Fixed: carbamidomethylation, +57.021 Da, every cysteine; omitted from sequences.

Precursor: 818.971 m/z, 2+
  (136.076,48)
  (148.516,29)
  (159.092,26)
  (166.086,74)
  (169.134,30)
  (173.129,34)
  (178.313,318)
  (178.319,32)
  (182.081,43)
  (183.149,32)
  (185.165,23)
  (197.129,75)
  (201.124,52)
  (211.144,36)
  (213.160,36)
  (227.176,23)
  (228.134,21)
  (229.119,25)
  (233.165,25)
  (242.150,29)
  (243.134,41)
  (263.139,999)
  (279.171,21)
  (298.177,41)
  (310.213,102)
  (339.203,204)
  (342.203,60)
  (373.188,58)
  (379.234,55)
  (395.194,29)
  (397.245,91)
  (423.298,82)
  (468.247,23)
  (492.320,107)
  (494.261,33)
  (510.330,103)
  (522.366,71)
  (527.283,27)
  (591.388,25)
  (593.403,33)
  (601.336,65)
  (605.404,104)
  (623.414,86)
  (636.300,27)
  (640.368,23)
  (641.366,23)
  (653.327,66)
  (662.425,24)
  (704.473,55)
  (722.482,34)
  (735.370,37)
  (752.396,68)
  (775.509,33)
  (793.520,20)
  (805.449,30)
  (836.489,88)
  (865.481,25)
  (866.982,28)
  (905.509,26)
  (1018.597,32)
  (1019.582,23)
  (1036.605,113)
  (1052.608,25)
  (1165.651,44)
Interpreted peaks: 166.09 y1, 169.13 int. PV-CO, 173.13 a2, 183.15 int. LP-CO, 185.17 int. VI-CO, 197.13 int. PV, 201.12 b2, 211.14 int. LP, 213.16 int. VI, 227.18 int. II, 242.15 int. LQ, 263.14 y2, 298.18 b3, 310.21 int. LPV, 339.20 int. PLQ, 373.19 y3-H2O, 379.23 b4-H2O, 397.25 b4, 423.30 int. LPVI, 468.25 int. EPLQ, 492.32 b5-H2O, 510.33 b5, 522.37 int. PVIIV, 593.40 int. PVIIVA, 601.34 y5, 605.40 b6-H2O, 623.41 b6, 704.47 b7-H2O, 722.48 b7, 775.51 b8-H2O, 793.52 b8, 1018.60 b10-H2O, 1019.58 b10-NH3, 1036.61 b10
Call: SLPVIIVANEPLQPF
Confidence: high
Modifications: none | Molecular formula: C78H125N17O21 | Monoisotopic mass: 1635.9236 Da | Matched intensity: 69% | Source protein: Protocadherin Fat 4 (FAT4, Q6V0I7) | Position in protein: 3832-3846 | Species: Homo sapiens

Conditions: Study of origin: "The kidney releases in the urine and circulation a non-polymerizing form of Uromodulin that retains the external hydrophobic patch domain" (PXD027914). Sample species: Homo sapiens. The sample: method: Orbitrap Fusion Lumos, chymotrypsin digest, EThcD. The peptides come from proteins digested with chymotrypsin. Ions fragmented via HCD.